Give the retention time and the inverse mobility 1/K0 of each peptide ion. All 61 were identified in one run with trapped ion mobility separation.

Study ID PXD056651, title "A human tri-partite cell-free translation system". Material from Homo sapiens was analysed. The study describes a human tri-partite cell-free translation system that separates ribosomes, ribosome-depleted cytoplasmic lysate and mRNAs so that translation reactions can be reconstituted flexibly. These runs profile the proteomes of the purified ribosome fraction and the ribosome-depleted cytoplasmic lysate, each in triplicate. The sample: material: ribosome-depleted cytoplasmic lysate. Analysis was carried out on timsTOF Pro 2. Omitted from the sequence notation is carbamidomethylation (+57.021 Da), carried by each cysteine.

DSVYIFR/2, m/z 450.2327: 59.8 min, 1/K0 0.788
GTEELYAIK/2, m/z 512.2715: 45.6 min, 1/K0 0.842
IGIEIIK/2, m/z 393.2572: 63.6 min, 1/K0 0.741
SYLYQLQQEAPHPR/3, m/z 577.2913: 56.4 min, 1/K0 0.846
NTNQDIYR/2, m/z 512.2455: 16.5 min, 1/K0 0.806
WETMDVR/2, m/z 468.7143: 41.3 min, 1/K0 0.796
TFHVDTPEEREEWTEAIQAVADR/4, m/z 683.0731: 81.9 min, 1/K0 0.839
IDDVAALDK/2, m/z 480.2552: 38.7 min, 1/K0 0.808
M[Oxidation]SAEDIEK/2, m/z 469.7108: 13.4 min, 1/K0 0.801
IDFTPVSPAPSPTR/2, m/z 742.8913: 65.4 min, 1/K0 0.998
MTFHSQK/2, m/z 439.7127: 10.2 min, 1/K0 0.788
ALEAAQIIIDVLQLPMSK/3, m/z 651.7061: 106.0 min, 1/K0 0.920
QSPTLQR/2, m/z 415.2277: 13.8 min, 1/K0 0.756
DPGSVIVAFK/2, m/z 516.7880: 70.1 min, 1/K0 0.806
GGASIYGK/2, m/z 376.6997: 15.6 min, 1/K0 0.709
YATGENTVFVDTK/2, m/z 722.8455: 47.5 min, 1/K0 0.975
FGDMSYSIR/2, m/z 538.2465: 53.5 min, 1/K0 0.863
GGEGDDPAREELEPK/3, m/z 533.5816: 26.6 min, 1/K0 0.807
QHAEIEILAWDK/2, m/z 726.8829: 70.2 min, 1/K0 0.991
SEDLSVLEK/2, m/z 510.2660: 46.1 min, 1/K0 0.831
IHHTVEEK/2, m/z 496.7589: 7.2 min, 1/K0 0.823
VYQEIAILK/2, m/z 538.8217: 64.1 min, 1/K0 0.877
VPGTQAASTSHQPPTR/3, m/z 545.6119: 17.2 min, 1/K0 0.802
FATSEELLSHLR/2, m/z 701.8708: 66.9 min, 1/K0 1.042
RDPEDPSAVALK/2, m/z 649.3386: 30.9 min, 1/K0 0.948
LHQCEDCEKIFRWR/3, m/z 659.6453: 44.0 min, 1/K0 0.852
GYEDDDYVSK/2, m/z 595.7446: 25.2 min, 1/K0 0.896
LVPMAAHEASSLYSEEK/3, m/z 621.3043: 53.1 min, 1/K0 0.917
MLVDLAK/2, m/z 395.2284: 53.3 min, 1/K0 0.738
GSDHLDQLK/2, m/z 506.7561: 17.9 min, 1/K0 0.827
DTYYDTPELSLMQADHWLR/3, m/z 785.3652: 99.6 min, 1/K0 0.987
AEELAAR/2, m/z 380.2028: 13.6 min, 1/K0 0.732
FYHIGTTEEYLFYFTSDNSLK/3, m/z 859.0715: 99.8 min, 1/K0 0.967
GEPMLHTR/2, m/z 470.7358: 16.3 min, 1/K0 0.805
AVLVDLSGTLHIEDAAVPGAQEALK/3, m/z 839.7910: 96.2 min, 1/K0 1.077
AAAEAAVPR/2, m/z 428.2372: 18.8 min, 1/K0 0.739
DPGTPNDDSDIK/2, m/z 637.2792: 20.2 min, 1/K0 0.921
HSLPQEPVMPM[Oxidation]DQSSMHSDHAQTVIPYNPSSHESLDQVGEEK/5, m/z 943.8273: 64.2 min, 1/K0 1.104
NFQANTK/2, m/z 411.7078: 10.4 min, 1/K0 0.755
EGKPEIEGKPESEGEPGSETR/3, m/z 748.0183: 19.5 min, 1/K0 0.884
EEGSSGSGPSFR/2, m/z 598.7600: 19.4 min, 1/K0 0.871
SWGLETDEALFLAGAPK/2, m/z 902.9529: 101.4 min, 1/K0 1.103
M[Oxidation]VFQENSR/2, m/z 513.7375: 17.8 min, 1/K0 0.818
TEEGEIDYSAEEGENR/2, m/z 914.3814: 34.1 min, 1/K0 1.041
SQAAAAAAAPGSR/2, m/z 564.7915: 13.6 min, 1/K0 0.915
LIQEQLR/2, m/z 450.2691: 34.4 min, 1/K0 0.803
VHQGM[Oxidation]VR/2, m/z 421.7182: 6.2 min, 1/K0 0.772
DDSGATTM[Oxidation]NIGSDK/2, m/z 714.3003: 17.8 min, 1/K0 0.943
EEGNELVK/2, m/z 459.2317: 18.5 min, 1/K0 0.806
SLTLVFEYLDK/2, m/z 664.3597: 101.0 min, 1/K0 0.941
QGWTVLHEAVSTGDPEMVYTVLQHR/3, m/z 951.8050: 91.1 min, 1/K0 1.064
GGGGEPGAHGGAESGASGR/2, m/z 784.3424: 8.9 min, 1/K0 0.964
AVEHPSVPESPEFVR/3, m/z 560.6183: 52.4 min, 1/K0 0.860
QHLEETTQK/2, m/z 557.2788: 8.9 min, 1/K0 0.857
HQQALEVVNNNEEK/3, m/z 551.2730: 24.0 min, 1/K0 0.852
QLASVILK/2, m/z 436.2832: 54.9 min, 1/K0 0.793
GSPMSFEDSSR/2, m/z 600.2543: 35.6 min, 1/K0 0.878
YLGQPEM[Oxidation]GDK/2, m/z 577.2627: 20.6 min, 1/K0 0.848
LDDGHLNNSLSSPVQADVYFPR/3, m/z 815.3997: 78.4 min, 1/K0 1.025
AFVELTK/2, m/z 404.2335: 44.8 min, 1/K0 0.746
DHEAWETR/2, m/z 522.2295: 18.1 min, 1/K0 0.824